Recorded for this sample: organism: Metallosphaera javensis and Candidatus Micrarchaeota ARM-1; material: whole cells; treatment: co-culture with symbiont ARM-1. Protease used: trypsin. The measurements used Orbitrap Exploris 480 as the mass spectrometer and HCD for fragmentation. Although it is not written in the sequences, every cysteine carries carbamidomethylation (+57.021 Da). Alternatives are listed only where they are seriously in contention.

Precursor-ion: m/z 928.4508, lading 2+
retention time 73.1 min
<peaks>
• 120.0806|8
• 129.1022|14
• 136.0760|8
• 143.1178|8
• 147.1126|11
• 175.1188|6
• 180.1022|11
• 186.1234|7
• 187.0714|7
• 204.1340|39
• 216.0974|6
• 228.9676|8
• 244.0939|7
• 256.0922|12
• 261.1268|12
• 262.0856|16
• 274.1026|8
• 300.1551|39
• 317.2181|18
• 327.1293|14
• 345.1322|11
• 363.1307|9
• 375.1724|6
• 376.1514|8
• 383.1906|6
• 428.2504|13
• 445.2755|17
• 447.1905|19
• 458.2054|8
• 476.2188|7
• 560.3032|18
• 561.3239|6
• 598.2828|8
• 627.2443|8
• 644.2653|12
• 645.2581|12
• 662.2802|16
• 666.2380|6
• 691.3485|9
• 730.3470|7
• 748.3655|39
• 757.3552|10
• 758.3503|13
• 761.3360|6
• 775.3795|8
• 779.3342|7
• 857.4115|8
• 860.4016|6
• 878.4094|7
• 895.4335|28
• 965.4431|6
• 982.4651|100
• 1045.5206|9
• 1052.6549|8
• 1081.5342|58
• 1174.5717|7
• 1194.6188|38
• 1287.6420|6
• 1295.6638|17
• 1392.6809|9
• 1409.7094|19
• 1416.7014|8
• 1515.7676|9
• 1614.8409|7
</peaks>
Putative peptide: ADLM[Oxidation]NTLVSFGMDQIGK (0.99)
Mods: oxidation on M4
Elemental formula: C79H130N20O27S2
Theoretical neutral mass: 1854.8856 Da
Mass error: +0.8 ppm
Bonds covered: 15 of 16
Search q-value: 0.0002
Peak identities:
147.1126 y1
204.1340 y2
317.2181 y3
445.2755 y4
560.3032 y5
691.3485 y6
748.3655 y7
895.4335 y8
982.4651 y9
1081.5342 y10
1194.6188 y11
1295.6638 y12
1409.7094 y13
187.0714 b2
300.1551 b3
447.1905 b4
662.2802 b6
129.1022 y1-H2O
186.1234 y2-H2O
428.2504 y4-NH3
878.4094 y8-NH3
965.4431 y9-NH3
1392.6809 y13-NH3
383.1906 b4-CH4SO
598.2828 b6-CH4SO
644.2653 b6-H2O
645.2581 b6-NH3
757.3552 b7-H2O
857.4115 b8-NH3
216.0974 internal NT
244.0939 internal DQ
261.1268 internal LM[Oxidation]
262.0856 internal M[Oxidation]N
363.1307 internal M[Oxidation]NT
375.1724 internal LM[Oxidation]N
376.1514 internal DLM[Oxidation]
476.2188 internal LM[Oxidation]NT
120.0806 Imm-F
Apparently also in the isolation window: DGTAVYGEYDVVVEIEGKDLDDINR [z=3] - y1 175.1188, b3 274.1026, y9 1045.5206, y10 1174.5717, y12 1416.7014, y13 1515.7676, y14 1614.8409